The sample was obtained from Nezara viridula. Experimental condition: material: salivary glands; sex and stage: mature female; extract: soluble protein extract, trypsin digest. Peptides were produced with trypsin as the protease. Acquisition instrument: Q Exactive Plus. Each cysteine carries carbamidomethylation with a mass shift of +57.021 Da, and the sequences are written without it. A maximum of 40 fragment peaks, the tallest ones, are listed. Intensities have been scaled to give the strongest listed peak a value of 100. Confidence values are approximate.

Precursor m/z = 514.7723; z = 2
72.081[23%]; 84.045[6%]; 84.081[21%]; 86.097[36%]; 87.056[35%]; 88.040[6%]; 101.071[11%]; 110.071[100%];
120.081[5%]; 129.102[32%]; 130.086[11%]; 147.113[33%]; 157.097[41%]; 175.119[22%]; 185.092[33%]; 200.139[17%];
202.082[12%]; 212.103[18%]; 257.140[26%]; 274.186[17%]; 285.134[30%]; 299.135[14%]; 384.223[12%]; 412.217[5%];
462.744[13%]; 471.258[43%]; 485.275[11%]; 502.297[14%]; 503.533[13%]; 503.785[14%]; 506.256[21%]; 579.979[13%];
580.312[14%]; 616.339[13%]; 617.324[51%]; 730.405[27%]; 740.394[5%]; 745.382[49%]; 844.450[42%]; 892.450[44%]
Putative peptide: SPNIDQQVK
Probability: 99%
Modifications: none | Theoretical neutral mass: 1027.5298 Da | Precursor error: +0.2 ppm | Backbone bonds with an ion: 6 of 8 | Precursor neutral mass: 1027.530 Da
Fragment annotation:
  72.081 imm. V
  84.045 imm. Q-NH3
  84.081 imm. K-NH3
  86.097 imm. L/I
  87.056 imm. N
  88.040 imm. D
  101.071 imm. Q
  129.102 y1-H2O
  130.086 y1-NH3
  147.113 y1
  157.097 a2
  185.092 b2
  212.103 int. PN
  299.135 b3
  384.223 a4
  412.217 b4
  462.744 y8-NH3 2+
  471.258 y8 2+
  485.275 y4-NH3
  502.297 y4
  506.256 parent-NH3 2+
  617.324 y5
  730.405 y6
  844.450 y7